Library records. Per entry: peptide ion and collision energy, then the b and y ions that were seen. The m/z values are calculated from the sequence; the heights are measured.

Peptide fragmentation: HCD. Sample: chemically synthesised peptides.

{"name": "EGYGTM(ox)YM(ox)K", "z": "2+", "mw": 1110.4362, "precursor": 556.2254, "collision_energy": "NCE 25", "m_z": [147.113, 187.071, 294.148, 302.627, 350.135, 353.151, 381.662, 407.156, 457.212, 463.193, 491.704, 604.247, 705.295, 762.316, 818.303, 925.379, 965.338, 982.401], "RelativeIntensity": [311, 136, 181, 5, 60, 49, 184, 17, 307, 662, 90, 410, 342, 1000, 6, 153, 15, 77], "annotation": ["y1", "b2", "y2", "y4++", "b3", "y5++", "y6++", "b4", "y3", "y7++", "y8++", "y4", "y5", "y6", "b7", "y7", "b8", "y8"]}

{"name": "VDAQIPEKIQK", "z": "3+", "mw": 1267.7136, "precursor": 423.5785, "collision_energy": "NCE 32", "m_z": [147.113, 215.103, 275.171, 286.140, 371.727, 388.255, 414.198, 428.269, 516.350, 527.282, 527.816, 585.330, 645.393, 742.446, 753.378, 855.530, 983.588], "RelativeIntensity": [71, 114, 64, 24, 143, 88, 16, 23, 94, 15, 23, 45, 49, 1000, 67, 150, 11], "annotation": ["y1", "b2", "y2", "b3", "y6++", "y3", "b4", "y7++", "y4", "b5", "y9++", "y10++", "y5", "y6", "b7", "y7", "y8"]}

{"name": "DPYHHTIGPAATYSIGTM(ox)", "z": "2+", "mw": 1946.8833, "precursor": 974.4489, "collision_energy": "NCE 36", "m_z": [166.053, 213.087, 267.101, 324.122, 437.206, 509.741, 513.209, 524.238, 545.259, 580.778, 631.302, 650.268, 687.302, 712.833, 751.316, 756.349, 841.402, 864.400, 921.421, 1089.511, 1160.548, 1261.596, 1424.659, 1511.691], "RelativeIntensity": [1000, 34, 484, 387, 179, 49, 135, 77, 249, 251, 144, 163, 28, 54, 174, 74, 14, 169, 134, 59, 66, 34, 17, 15], "annotation": ["y1", "b2", "y2", "y3", "y4", "b9++", "b4", "y5", "b10++", "b11++", "b12++", "b5", "y6", "b13++", "b6", "b14++", "b16++", "b7", "b8", "b10", "b11", "b12", "b13", "b14"]}

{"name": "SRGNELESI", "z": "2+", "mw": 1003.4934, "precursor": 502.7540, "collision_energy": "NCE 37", "m_z": [132.102, 219.134, 244.140, 415.205, 544.247, 657.331, 786.374, 873.406], "RelativeIntensity": [561, 547, 78, 158, 1000, 386, 542, 97], "annotation": ["y1", "y2", "b2", "b4", "b5", "b6", "b7", "b8"]}

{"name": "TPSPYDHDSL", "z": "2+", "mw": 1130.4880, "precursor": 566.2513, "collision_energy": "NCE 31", "m_z": [110.071, 132.102, 199.108, 219.134, 286.140, 399.674, 423.685, 457.188, 467.201, 471.220, 500.704, 515.727, 586.247, 661.283, 749.310, 846.363, 933.395, 1030.448], "RelativeIntensity": [90, 61, 615, 88, 168, 51, 302, 185, 116, 204, 95, 388, 135, 38, 201, 1000, 583, 66], "annotation": ["Imm-H", "y1", "b2", "y2", "b3", "b7++", "y7++", "b8++", "y8++", "y4", "b9++", "y9++", "y5", "b6", "y6", "y7", "y8", "y9"]}

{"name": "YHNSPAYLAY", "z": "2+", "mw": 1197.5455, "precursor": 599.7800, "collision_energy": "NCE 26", "m_z": [182.081, 253.118, 301.130, 335.651, 366.202, 415.172, 417.182, 473.725, 502.204, 509.243, 529.266, 670.294, 697.356, 784.388, 833.358, 946.442, 1017.479], "RelativeIntensity": [682, 738, 36, 16, 79, 22, 281, 653, 81, 265, 23, 249, 24, 42, 1000, 998, 477], "annotation": ["y1", "y2", "b2", "b6++", "y3", "b3", "b7++", "b8++", "b4", "b9++", "y4", "b6", "y6", "y7", "b7", "b8", "b9"]}

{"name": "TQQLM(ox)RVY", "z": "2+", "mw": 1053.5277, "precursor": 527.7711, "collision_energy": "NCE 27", "m_z": [182.081, 230.114, 281.150, 349.189, 358.172, 387.700, 413.218, 437.234, 437.251, 471.256, 477.247, 584.286, 618.292, 697.370, 774.393, 825.429, 873.461, 953.487], "RelativeIntensity": [100, 694, 37, 8, 162, 188, 45, 246, 246, 43, 55, 246, 16, 401, 41, 1000, 44, 16], "annotation": ["y1", "b2", "y2", "y5++", "b3", "b6++", "y6++", "b7++", "y3", "b4", "y7++", "y4", "b5", "y5", "b6", "y6", "b7", "y7"]}

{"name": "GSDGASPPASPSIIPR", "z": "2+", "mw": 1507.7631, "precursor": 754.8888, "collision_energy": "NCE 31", "m_z": [145.061, 175.119, 260.088, 272.172, 317.109, 385.256, 388.146, 469.277, 475.178, 498.340, 517.803, 561.319, 572.231, 682.425, 740.321, 769.457, 827.353, 840.494, 937.547, 1034.599, 1121.631, 1192.668, 1249.690], "RelativeIntensity": [23, 61, 38, 85, 20, 43, 42, 121, 42, 9, 1000, 21, 14, 184, 11, 123, 10, 67, 377, 716, 221, 23, 11], "annotation": ["b2", "y1", "b3", "y2", "b4", "y3", "b5", "y9++", "b6", "y4", "y10++", "y11++", "b7", "y6", "b9", "y7", "b10", "y8", "y9", "y10", "y11", "y12", "y13"]}